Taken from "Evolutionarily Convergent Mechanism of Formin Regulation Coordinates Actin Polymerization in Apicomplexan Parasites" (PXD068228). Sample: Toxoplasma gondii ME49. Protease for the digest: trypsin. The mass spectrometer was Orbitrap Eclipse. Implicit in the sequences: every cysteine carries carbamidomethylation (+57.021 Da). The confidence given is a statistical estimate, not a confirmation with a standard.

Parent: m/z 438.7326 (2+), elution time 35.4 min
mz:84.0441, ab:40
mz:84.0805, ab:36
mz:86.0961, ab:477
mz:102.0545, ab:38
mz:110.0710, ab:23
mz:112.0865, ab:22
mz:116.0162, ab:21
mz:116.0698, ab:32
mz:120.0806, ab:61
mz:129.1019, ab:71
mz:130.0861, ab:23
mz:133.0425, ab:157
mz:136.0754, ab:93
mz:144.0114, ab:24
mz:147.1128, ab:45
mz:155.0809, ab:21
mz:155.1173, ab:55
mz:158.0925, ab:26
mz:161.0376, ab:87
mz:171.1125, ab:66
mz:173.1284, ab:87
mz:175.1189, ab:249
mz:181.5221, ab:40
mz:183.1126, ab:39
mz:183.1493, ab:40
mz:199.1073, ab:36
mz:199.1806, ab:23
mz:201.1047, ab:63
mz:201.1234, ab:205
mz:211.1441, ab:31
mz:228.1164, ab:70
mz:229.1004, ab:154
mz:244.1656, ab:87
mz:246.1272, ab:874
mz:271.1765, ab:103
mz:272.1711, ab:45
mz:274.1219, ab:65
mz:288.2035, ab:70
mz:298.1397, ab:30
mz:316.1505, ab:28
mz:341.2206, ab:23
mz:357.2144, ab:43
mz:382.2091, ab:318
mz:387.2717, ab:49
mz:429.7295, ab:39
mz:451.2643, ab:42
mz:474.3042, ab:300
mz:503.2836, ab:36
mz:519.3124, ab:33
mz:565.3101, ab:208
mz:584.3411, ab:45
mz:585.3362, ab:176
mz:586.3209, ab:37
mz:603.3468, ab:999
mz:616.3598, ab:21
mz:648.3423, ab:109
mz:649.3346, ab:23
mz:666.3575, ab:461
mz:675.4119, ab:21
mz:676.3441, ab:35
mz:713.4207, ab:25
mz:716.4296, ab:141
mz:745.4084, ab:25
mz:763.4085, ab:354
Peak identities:
- 84.0441: imm(E-H2O)
- 86.0961: imm(L/I)
- 102.0545: imm(E)
- 112.0865: imm(R-NH3)
- 133.0425: a1
- 158.0925: y1-NH3
- 175.1189: y1
- 246.1272: a2
- 271.1765: y2-NH3
- 274.1219: b2
- 288.2035: y2
- 298.1397: internal-ESV-H2O
- 316.1505: internal-ESV
- 387.2717: y3
- 429.7295: p-H2O++
- 474.3042: y4
- 585.3362: y5-H2O
- 586.3209: y5-NH3
- 603.3468: y5
- 716.4296: y6
Suggested sequence: CIESVLR [0.99]
Modifications: only the fixed ones | Calculated mass: 875.4535 Da | Error: -3.2 ppm | Matched intensity: 54% | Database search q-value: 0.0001 | From protein: Anonymous antigen-1, putative (TGME49_312630, S8ERI9) | Order not fixed by the main ion series: none